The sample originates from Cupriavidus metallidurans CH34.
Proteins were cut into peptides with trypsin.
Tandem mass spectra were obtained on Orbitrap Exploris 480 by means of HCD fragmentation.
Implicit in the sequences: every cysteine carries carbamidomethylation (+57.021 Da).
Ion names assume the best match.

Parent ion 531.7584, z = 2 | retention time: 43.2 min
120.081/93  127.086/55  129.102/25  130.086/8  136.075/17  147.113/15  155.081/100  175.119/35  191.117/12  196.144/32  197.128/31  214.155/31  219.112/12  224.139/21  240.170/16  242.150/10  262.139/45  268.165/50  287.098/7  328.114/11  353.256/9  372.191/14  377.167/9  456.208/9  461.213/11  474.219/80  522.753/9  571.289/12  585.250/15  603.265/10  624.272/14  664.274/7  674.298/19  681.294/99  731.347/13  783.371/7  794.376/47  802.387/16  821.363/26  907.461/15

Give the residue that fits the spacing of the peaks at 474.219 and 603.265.
Between the peaks lies a gap of 129.046, matching glutamate (E), for which the residue mass is 129.043.

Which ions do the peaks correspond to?
120.08 imm F, 129.10 y1-H2O, 130.09 y1-NH3, 147.11 y1, 191.12 int FA-CO, 214.16 a2, 219.11 int FA, 224.14 b2-H2O, 242.15 b2, 262.14 y2, 328.11 int PN(+0.98)D, 372.19 b3-NH3, 377.17 y3, 456.21 y4-H2O, 474.22 y4, 522.75 precursor-H2O 2+, 571.29 b5-H2O, 585.25 y5-H2O, 603.27 y5, 674.30 y6, 783.37 b7-H2O, 821.36 y7

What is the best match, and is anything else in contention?
QLFAEPN(+0.98)DK, probability 99%

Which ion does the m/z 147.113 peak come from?
Assignment for m/z 147.113: y1, i.e. the last residue (K), charge 1+.

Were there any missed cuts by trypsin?
No missed cleavages.

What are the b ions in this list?
b2.

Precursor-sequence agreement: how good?
Calculation gives m/z 531.7587, hence an error of -0.7 ppm.